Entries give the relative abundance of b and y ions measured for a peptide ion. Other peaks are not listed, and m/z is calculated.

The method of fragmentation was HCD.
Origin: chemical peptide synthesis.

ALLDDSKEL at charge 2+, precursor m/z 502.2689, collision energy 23
132.102(0.060) y1
185.128(0.540) b2
261.145(0.010) y2
298.213(0.100) b3
389.239(0.020) y3
410.208(0.280) y7^2+
413.239(0.030) b4
436.722(0.020) b8^2+
466.750(0.060) y8^2+
476.271(0.080) y4
528.266(0.010) b5
591.298(0.150) y5
706.325(0.570) y6
743.393(0.020) b7
819.409(1.000) y7
872.436(0.100) b8
932.494(0.030) y8

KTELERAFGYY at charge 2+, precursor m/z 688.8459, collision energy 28
182.081(0.312) y1
230.150(0.172) b2
345.145(0.183) y2
359.193(0.065) b3
402.166(0.054) y3
414.732(0.011) b7^2+
472.277(0.054) b4
488.267(0.161) b8^2+
516.777(0.151) b9^2+
549.234(0.032) y4
598.309(0.871) b10^2+
601.319(0.043) b5
757.420(0.054) b6
776.373(0.151) y6
828.457(0.075) b7
905.415(0.258) y7
975.526(0.107) b8
1018.499(0.312) y8
1032.547(0.161) b9
1147.542(0.677) y9
1195.611(0.129) b10
1248.589(1.000) y10

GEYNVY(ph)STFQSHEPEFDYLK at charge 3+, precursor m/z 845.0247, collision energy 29
147.113(0.130) y1
187.071(0.170) b2
260.197(0.060) y2
350.135(0.080) b3
423.260(0.130) y3
464.178(0.090) b4
538.287(0.040) y4
563.246(0.070) b5
589.280(0.040) y9^2+
632.796(0.040) y10^2+
685.356(0.040) y5
696.825(0.020) y11^2+
770.359(0.110) y12^2+
820.883(0.150) y13^2+
864.399(0.330) y14^2+
911.451(0.330) y7
985.914(1.000) y15^2+
1035.448(0.460) y16^2+
1040.494(0.120) y8
1092.470(0.230) y17^2+
1174.001(0.100) y18^2+
1177.552(0.060) y9
1264.584(0.110) y10

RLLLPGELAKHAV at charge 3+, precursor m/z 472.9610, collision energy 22
319.703(0.500) y6^2+
461.261(0.750) y9^2+
496.361(1.000) b4
525.314(0.500) y5
614.880(0.500) b11^2+
650.398(0.250) b12^2+
779.477(0.500) b7

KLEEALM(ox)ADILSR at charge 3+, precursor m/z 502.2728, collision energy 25
175.119(0.050) y1
242.186(0.030) b2
244.663(0.050) y4^2+
262.151(0.220) y2
286.158(0.010) b5^2+
302.177(0.010) y5^2+
337.695(0.030) y6^2+
342.700(0.100) b6^2+
371.229(0.060) b3
375.235(0.710) y3
411.213(0.300) y7^2+
416.218(0.570) b7^2+
451.736(0.050) b8^2+
467.755(0.070) y8^2+
488.319(0.560) y4
500.271(0.070) b4
509.250(0.140) b9^2+
565.792(0.020) b10^2+
571.309(0.510) b5
603.346(0.600) y5
674.383(0.940) y6
684.393(1.000) b6
821.419(0.220) y7
831.428(0.170) b7
902.465(0.040) b8
1017.492(0.190) b9
1130.576(0.030) b10